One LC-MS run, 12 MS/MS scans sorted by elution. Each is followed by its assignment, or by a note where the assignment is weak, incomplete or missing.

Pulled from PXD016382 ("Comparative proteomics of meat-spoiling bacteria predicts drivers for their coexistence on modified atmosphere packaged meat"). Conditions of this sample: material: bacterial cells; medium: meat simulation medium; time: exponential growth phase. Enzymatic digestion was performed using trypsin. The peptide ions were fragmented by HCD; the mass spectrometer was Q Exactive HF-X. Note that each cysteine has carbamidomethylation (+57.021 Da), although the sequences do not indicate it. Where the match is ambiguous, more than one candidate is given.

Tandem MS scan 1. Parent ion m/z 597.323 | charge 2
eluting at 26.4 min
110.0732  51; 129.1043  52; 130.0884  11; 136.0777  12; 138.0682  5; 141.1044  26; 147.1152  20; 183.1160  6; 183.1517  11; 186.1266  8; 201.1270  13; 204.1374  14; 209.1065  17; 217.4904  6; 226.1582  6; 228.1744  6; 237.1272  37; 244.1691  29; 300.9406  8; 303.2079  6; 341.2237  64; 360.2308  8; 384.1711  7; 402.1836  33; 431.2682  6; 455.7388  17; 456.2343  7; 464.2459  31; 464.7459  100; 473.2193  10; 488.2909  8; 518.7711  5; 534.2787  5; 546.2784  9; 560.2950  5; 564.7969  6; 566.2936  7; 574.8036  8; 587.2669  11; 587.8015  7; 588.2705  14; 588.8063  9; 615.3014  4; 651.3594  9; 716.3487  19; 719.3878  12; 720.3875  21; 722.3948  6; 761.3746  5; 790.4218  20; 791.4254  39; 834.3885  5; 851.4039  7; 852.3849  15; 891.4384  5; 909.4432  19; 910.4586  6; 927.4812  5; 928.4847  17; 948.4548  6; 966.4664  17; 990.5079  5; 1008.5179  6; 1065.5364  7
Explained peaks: none
Possible peptides: no peptide assigned

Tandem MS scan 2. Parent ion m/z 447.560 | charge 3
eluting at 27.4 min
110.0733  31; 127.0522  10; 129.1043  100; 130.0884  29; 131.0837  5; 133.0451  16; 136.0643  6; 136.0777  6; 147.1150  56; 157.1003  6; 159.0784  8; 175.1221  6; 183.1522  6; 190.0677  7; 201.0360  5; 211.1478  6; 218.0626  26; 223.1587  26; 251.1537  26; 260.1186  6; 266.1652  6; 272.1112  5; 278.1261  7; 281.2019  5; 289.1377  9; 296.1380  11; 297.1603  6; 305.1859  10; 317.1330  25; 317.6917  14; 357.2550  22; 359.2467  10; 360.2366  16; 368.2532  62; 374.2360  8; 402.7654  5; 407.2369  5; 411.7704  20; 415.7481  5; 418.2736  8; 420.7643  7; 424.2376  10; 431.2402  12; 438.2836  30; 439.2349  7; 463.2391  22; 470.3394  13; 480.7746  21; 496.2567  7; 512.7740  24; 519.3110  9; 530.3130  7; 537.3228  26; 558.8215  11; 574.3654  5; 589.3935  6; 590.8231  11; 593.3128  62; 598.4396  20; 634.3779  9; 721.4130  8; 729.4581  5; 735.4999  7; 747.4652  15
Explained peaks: 133.0451 is a1, 136.0777 is immonium Y, 175.1221 is y1, 190.0677 is a2, 218.0626 is b2, 289.1377 is a3, 297.1603 is y5²⁺, 317.1330 is b3, 431.2402 is y8-CH4SO²⁺, 463.2391 is y8²⁺, 480.7746 is y9-CH4SO²⁺, 496.2567 is y4, 512.7740 is y9²⁺, 558.8215 is y11-CH4SO²⁺, 590.8231 is y11²⁺, 593.3128 is y5, 721.4130 is y6
Possible peptides:
1) CGVVGM[Oxidation]KPTYGR (confidence 99%)
Mods: oxidation on M6; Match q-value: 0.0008; Termini: one end was not made by the enzyme

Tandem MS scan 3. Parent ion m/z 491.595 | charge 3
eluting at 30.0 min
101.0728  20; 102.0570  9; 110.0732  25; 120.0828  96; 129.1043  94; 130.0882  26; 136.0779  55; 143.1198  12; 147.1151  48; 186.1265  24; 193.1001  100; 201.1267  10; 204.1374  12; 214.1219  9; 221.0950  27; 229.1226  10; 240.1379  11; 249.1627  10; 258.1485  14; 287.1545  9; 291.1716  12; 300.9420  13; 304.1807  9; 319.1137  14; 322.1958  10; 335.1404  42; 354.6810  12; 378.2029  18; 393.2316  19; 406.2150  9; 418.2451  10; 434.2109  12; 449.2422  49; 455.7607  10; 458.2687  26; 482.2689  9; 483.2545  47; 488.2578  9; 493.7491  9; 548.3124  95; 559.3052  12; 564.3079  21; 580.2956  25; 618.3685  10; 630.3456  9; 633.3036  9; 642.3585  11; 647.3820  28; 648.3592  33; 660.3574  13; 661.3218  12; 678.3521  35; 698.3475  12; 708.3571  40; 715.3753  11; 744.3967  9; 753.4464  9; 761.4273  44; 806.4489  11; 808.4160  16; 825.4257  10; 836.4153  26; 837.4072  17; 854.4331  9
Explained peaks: 101.0728 is immonium Q, 110.0732 is immonium H, 120.0828 is immonium F, 129.1043 is y1-H2O, 130.0882 is y1-NH3, 147.1151 is y1, 304.1807 is b3-H2O, 322.1958 is b3, 393.2316 is b4, 559.3052 is b6-H2O, 564.3079 is y5, 630.3456 is b7-H2O, 648.3592 is b7, 661.3218 is y6-NH3, 678.3521 is y6, 825.4257 is y7
Possible peptides:
1) IAHAPSAFNSQTTK (confidence 90%)
Mods: none; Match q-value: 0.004; Termini: one end was not made by the enzyme

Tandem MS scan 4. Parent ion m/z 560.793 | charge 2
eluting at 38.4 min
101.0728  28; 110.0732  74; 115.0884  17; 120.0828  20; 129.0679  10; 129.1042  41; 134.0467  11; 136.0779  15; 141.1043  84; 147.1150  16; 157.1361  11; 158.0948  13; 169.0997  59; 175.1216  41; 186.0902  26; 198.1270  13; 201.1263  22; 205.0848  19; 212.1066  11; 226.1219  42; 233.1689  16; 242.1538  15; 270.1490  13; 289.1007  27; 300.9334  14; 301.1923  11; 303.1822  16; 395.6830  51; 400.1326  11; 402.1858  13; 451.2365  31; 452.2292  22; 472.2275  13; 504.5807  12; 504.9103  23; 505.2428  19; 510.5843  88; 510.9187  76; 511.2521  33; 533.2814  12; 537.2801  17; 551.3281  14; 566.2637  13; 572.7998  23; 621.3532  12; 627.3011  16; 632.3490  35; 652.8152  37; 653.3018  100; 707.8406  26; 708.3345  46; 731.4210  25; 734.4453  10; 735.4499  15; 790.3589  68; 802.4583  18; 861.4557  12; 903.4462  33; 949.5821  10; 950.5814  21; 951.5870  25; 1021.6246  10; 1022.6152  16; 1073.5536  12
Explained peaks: 120.0828 is immonium F, 134.0467 is y1, 205.0848 is y2, 533.2814 is b5, 632.3490 is b6, 731.4210 is b7, 802.4583 is b8
Possible peptides:
1) KFDAAVVANAD (confidence 90%)
Mods: none; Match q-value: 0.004; Termini: one end was not made by the enzyme

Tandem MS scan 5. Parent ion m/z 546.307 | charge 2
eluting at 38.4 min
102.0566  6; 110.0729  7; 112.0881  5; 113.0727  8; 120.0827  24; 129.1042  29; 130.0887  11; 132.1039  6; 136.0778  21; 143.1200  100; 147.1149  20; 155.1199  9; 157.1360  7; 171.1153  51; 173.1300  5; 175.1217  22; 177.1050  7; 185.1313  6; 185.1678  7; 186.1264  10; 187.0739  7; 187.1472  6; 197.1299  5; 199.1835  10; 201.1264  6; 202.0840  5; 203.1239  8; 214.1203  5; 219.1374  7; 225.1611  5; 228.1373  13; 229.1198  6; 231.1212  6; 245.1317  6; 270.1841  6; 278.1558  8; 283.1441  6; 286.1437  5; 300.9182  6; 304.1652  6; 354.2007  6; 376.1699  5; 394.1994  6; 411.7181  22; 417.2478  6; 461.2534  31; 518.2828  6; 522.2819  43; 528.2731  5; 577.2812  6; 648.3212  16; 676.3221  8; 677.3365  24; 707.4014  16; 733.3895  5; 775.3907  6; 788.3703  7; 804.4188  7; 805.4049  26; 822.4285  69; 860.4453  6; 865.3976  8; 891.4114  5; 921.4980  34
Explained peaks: 120.0827 is immonium F, 129.1042 is y1-H2O, 130.0887 is y1-NH3, 143.1200 is a2, 147.1149 is y1, 171.1153 is b2, 186.1264 is internal GK, 245.1317 is internal PF, 270.1841 is b3, 278.1558 is y2, 354.2007 is y6²⁺, 411.7181 is y7²⁺, 461.2534 is y8²⁺, 522.2819 is y4, 707.4014 is y6, 805.4049 is y7-NH3, 822.4285 is y7, 921.4980 is y8
Possible peptides:
1) GIVN[Deamidated]GKPFMK (confidence 99%)
Mods: deamidation on N4; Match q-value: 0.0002

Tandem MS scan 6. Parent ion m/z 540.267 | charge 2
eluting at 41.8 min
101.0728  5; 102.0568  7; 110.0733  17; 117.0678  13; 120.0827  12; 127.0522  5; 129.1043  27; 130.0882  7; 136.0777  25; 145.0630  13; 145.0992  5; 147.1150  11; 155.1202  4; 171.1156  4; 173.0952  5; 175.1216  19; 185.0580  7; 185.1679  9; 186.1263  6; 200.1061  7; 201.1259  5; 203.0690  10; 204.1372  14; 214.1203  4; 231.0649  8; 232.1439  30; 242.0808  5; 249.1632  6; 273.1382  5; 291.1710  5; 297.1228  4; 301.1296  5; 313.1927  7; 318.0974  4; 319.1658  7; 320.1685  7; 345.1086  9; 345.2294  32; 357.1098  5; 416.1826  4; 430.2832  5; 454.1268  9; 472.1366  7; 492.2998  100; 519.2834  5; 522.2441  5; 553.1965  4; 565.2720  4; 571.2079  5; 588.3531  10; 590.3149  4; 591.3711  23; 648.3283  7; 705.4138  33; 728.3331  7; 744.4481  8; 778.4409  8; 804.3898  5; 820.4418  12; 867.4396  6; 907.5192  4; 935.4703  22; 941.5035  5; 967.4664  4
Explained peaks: 117.0678 is a2, 120.0827 is immonium F, 127.0522 is b2-H2O, 145.0630 is b2, 171.1156 is internal LG, 175.1216 is y1, 185.0580 is internal SN[Deamidated]-H2O, 186.1263 is internal NV-CO, 203.0690 is internal SN[Deamidated], 214.1203 is internal NV, 231.0649 is internal N[Deamidated]D, 232.1439 is y2, 242.0808 is b3-H2O, 318.0974 is internal SN[Deamidated]D, 345.1086 is internal N[Deamidated]DN, 345.2294 is y3, 357.1098 is b4-H2O, 472.1366 is b5-NH3, 492.2998 is y4, 571.2079 is b6-NH3, 591.3711 is y5, 705.4138 is y6, 820.4418 is y7, 935.4703 is y8
Possible peptides:
1) GSN[Deamidated]DNVFLGR (confidence 99%)
Mods: deamidation on N3; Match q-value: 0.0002

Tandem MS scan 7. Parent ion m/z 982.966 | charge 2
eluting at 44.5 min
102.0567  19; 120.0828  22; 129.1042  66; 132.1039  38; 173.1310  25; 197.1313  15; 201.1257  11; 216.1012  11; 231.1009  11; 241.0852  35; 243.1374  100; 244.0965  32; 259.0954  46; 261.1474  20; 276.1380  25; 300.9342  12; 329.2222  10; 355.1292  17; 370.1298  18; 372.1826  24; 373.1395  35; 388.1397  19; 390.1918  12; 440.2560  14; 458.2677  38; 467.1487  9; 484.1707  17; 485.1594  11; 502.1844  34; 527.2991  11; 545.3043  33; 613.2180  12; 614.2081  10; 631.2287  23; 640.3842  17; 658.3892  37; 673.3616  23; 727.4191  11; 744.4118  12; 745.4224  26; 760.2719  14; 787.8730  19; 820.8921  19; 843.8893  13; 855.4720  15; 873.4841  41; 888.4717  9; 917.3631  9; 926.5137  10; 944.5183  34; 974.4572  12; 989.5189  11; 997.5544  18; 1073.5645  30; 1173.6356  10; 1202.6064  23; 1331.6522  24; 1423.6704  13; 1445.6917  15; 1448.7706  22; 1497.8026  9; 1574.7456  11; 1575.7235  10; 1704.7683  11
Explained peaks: 102.0567 is immonium E, 132.1039 is y1, 173.1310 is a2, 201.1257 is b2, 216.1012 is internal SGA, 231.1009 is internal EE-CO, 241.0852 is internal EE-H2O, 243.1374 is y2-H2O, 244.0965 is internal EN, 259.0954 is internal EE, 261.1474 is y2, 329.2222 is b3, 355.1292 is internal EEN-H2O, 370.1298 is internal EEE-H2O, 372.1826 is y3-H2O, 373.1395 is internal EEN, 388.1397 is internal EEE, 390.1918 is y3, 440.2560 is b4-H2O, 458.2677 is b4, 502.1844 is internal EEEN, 527.2991 is b5-H2O, 545.3043 is b5, 640.3842 is b6-H2O, 658.3892 is b6, 727.4191 is b7-H2O, 745.4224 is b7, 787.8730 is b15²⁺, 843.8893 is b16-NH3²⁺, 855.4720 is b9-H2O, 873.4841 is b9, 926.5137 is b10-H2O, 944.5183 is b10, 1073.5645 is b11, 1202.6064 is b12, 1331.6522 is b13, 1445.6917 is b14, 1574.7456 is b15
Possible peptides:
1) SLKESLSGAAEEENEEEL with an M+1 precursor (confidence 99%)
Mods: none; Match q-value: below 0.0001

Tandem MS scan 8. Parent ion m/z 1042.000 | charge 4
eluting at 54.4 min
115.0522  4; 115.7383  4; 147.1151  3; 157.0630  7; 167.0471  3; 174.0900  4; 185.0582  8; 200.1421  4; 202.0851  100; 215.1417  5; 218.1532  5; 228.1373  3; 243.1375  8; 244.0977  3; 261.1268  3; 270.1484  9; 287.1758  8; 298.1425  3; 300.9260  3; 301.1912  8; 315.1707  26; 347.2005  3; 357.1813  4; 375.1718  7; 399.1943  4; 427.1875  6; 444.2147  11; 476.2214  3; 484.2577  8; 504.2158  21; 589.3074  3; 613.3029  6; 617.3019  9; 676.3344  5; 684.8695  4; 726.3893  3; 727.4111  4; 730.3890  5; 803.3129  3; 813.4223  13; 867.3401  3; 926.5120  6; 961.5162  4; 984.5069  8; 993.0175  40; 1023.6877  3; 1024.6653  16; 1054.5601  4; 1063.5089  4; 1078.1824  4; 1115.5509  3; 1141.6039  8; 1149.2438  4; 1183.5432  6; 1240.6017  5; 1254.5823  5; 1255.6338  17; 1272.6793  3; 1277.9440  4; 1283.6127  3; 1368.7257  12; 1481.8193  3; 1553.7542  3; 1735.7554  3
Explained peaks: 147.1151 is y1, 174.0900 is a2, 185.0582 is b2-NH3, 200.1421 is y2-H2O, 202.0851 is b2, 215.1417 is internal TL, 218.1532 is y2, 228.1373 is internal NI, 243.1375 is internal IE, 244.0977 is internal NE, 261.1268 is internal PY, 287.1758 is a3, 298.1425 is b3-NH3, 315.1707 is b3, 347.2005 is y3, 357.1813 is internal NIE, 375.1718 is internal PYN, 427.1875 is b4-NH3, 444.2147 is b4, 484.2577 is y4, 504.2158 is internal PYNE, 613.3029 is y5, 617.3019 is internal PYNEI, 684.8695 is y12²⁺, 726.3893 is y6, 730.3890 is internal PYNEIL, 813.4223 is y7, 926.5120 is y8, 984.5069 is y17-NH3²⁺, 993.0175 is y17²⁺, 1054.5601 is y9, 1141.6039 is y10, 1240.6017 is y32³⁺, 1283.6127 is y33³⁺, 1368.7257 is y12, 1481.8193 is y13
Possible peptides:
1) SNIECDTLIM[Oxidation]DHESTSDTIPYNEILNSQISLEHEAK with an M+2 precursor (confidence 85%)
Mods: oxidation on M10; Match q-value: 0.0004

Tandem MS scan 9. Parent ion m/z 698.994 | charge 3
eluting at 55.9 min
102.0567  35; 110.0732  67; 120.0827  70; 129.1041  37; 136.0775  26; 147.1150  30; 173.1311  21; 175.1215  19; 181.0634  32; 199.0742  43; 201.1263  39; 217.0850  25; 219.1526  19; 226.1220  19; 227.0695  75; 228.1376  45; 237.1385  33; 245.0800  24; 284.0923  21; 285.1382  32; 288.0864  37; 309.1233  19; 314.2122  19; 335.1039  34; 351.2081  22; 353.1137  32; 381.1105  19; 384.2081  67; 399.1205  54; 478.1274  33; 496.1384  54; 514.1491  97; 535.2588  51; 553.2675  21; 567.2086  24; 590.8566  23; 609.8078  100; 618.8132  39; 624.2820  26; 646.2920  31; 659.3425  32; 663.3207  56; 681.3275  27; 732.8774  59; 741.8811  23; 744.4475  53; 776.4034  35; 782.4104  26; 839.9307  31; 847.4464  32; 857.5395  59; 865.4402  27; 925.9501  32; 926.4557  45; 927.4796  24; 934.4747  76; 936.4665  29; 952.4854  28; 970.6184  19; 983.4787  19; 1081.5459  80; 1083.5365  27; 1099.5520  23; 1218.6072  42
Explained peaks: none
Possible peptides: not identified

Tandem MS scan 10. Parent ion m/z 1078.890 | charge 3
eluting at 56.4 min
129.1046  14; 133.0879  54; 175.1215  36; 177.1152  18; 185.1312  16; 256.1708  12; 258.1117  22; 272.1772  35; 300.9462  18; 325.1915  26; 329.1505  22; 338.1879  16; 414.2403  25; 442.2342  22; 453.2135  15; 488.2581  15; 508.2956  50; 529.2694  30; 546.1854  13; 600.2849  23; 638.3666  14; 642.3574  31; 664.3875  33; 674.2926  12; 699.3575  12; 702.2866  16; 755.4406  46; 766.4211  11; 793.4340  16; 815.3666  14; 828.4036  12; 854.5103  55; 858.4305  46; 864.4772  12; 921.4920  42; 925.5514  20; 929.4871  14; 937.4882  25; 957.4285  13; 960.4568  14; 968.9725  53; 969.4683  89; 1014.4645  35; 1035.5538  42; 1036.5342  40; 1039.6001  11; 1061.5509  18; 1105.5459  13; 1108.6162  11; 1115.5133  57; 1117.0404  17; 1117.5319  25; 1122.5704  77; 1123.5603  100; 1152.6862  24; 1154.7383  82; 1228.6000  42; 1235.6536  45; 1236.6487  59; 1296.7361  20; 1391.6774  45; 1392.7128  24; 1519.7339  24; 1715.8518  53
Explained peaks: 175.1215 is y1, 258.1117 is internal GAE, 338.1879 is y2, 414.2403 is internal GKEV, 508.2956 is y4, 529.2694 is b5, 642.3574 is b6, 664.3875 is y6, 755.4406 is b7, 793.4340 is y7, 854.5103 is b8, 864.4772 is y8, 921.4920 is y9, 925.5514 is b9, 960.4568 is y19-H2O²⁺, 969.4683 is y19²⁺, 1039.6001 is b10, 1105.5459 is y11-H2O, 1123.5603 is y11, 1152.6862 is b11, 1236.6487 is y12, 1296.7361 is b13
Possible peptides:
1) DGKEVLLVANIGSPGDM[Oxidation]EGVISN[Deamidated]GAEGVGLYR with an M+1 precursor (confidence 75%)
2) DGKEVLLVANIGSPGDM[Oxidation]EGVISNGAEGVGLYR with an M+2 precursor (confidence 10%)
The 1 Da shift has two readings: isotope or deamidation.

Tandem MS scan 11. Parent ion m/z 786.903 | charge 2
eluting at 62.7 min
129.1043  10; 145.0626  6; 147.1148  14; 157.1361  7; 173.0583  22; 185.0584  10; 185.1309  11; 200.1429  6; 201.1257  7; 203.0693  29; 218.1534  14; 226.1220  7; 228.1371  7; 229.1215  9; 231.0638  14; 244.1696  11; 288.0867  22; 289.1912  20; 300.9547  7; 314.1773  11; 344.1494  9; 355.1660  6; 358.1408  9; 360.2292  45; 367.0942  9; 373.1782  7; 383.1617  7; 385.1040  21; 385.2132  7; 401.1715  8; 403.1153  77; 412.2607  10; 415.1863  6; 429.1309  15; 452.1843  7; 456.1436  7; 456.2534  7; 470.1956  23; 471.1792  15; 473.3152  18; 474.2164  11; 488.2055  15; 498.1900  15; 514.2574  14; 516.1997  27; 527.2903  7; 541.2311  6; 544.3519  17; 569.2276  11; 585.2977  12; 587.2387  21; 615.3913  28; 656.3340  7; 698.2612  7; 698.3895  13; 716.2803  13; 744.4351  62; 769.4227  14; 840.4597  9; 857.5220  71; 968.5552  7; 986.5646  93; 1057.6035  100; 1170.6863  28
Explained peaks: 129.1043 is y1-H2O, 145.0626 is a2, 147.1148 is y1, 157.1361 is internal LA-CO, 173.0583 is b2, 185.1309 is internal LA, 200.1429 is y2-H2O, 201.1257 is y2-NH3, 203.0693 is internal N[Deamidated]D-CO, 218.1534 is y2, 229.1215 is internal DL, 231.0638 is internal N[Deamidated]D, 288.0867 is b3, 289.1912 is y3, 314.1773 is internal LAE, 344.1494 is internal N[Deamidated]DL, 360.2292 is y4, 385.1040 is b4-H2O, 385.2132 is internal IEAA, 401.1715 is internal GN[Deamidated]DL, 403.1153 is b4, 415.1863 is internal N[Deamidated]DLA, 473.3152 is y5, 488.2055 is a5, 498.1900 is b5-H2O, 516.1997 is b5, 544.3519 is y6, 569.2276 is b6-H2O, 587.2387 is b6, 615.3913 is y7, 716.2803 is b7, 744.4351 is y8, 857.5220 is y9, 968.5552 is y10-H2O, 986.5646 is y10, 1057.6035 is y11, 1170.6863 is y12
Possible peptides:
1) DGN[Deamidated]DLAEIEAAIAAAK (confidence 99%)
Mods: deamidation on N3; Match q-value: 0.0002

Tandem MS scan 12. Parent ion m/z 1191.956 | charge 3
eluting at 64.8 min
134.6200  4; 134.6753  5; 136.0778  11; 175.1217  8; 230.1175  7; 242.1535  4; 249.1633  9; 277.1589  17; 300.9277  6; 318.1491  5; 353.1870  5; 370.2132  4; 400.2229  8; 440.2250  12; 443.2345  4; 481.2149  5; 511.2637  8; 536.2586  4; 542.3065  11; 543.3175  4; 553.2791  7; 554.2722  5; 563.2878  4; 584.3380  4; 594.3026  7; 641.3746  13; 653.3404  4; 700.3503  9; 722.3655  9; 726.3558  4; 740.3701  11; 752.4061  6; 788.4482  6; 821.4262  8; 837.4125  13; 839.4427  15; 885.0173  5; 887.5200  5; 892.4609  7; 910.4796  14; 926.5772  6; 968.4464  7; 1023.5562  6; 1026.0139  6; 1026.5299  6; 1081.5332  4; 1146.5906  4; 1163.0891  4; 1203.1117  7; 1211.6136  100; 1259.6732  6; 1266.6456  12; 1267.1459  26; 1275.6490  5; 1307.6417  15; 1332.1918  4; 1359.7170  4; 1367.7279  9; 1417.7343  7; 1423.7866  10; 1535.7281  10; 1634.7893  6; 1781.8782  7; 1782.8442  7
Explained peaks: 136.0778 is immonium Y, 175.1217 is y1, 230.1175 is internal TQ, 242.1535 is internal IQ, 249.1633 is a2, 277.1589 is b2, 400.2229 is internal ATQV, 440.2250 is b3, 443.2345 is internal PPTF, 511.2637 is b4, 536.2586 is y4-NH3, 542.3065 is internal PPTFV, 553.2791 is y4, 594.3026 is b5-H2O, 641.3746 is internal PPTFVV, 700.3503 is y5, 722.3655 is b6-H2O, 740.3701 is b6, 821.4262 is b7-H2O, 837.4125 is y6, 839.4427 is b7, 892.4609 is b8-H2O, 910.4796 is b8, 968.4464 is y7, 1023.5562 is b9, 1081.5332 is y8, 1163.0891 is y19²⁺, 1203.1117 is y20-NH3²⁺, 1211.6136 is y20²⁺, 1266.6456 is y21-H2O²⁺, 1267.1459 is y21-NH3²⁺, 1275.6490 is y21²⁺, 1307.6417 is y10, 1332.1918 is y22²⁺, 1367.7279 is y23²⁺, 1535.7281 is y12, 1634.7893 is y13, 1781.8782 is y14
Possible peptides:
1) IYYATQVAIQPPTFVVFVNNPELMHFSYQR with an M+1 precursor (confidence 99%)
Mods: none; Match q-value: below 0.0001